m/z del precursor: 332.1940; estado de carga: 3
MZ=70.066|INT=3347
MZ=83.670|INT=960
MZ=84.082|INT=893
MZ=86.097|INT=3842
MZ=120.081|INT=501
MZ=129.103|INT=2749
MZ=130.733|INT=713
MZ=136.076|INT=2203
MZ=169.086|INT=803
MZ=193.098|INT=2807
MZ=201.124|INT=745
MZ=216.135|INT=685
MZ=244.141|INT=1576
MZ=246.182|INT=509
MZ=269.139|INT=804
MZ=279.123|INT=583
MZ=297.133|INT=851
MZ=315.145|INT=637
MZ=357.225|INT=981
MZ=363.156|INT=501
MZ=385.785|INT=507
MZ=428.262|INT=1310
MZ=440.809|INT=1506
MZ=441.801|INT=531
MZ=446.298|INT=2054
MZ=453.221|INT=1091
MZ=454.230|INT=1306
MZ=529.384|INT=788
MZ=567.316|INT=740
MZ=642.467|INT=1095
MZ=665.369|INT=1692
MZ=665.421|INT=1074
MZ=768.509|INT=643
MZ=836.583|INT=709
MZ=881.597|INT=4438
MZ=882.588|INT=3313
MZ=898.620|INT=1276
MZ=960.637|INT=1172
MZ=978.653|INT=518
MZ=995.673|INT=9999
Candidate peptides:
1) SRIALKSGY (prob. 0.99)
Modified residues: none
Formula: C44H75N13O13
Theoretical neutral mass: 993.5607 Da
Error: -0.6 ppm
Intensity explained: 21%
Species: Homo sapiens
Measured neutral mass: 993.560 Da
Order not fixed by the main ion series: S1-R2, K6-Y9
Annotated peaks:
mz,ion
84.082,K-NH3 immonium
86.097,L/I immonium
136.076,Y immonium
244.141,b2
357.225,b3
428.262,b4
454.230,y4
567.316,y5

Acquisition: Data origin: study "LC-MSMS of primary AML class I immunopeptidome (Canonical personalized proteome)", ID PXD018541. Sample from Homo sapiens. The sample: material: xenograft tumor from NSG mouse; clinical group: acute myeloid leukemia; extract: MHC class I peptides. Proteolytic digestion was not part of the sample preparation. For these measurements the instrument was Q Exactive HF.